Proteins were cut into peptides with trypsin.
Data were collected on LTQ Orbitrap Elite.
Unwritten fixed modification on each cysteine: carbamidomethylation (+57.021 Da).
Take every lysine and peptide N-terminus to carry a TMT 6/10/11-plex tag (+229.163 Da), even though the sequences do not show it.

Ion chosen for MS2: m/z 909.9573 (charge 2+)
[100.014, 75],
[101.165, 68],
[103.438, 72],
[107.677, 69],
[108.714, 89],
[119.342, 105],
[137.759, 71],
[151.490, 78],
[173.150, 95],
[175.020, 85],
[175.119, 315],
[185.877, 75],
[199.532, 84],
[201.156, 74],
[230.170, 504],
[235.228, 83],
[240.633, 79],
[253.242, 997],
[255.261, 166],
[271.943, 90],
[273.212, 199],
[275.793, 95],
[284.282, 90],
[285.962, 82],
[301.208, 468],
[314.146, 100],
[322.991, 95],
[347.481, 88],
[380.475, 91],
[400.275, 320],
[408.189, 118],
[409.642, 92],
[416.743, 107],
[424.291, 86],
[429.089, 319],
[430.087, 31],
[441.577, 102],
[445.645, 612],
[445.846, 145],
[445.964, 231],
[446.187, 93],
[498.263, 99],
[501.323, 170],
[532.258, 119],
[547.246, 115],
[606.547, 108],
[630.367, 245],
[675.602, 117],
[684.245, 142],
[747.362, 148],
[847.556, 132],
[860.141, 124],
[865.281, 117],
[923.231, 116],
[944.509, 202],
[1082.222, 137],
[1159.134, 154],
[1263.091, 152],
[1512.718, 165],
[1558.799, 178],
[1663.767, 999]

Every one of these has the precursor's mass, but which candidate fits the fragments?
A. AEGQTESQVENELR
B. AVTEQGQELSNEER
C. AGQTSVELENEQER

AVTEQGQELSNEER (B).

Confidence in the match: 99%
Marked peaks: 175.119 [y1 +R], 547.246 [y4 +NEE], 747.362 [y6 +LS], 301.208 [b1 +A], 400.275 [b2 +V], 501.323 [b3 +T], 630.367 [b4 +E], 273.212 [a1], 230.170 [intact tag]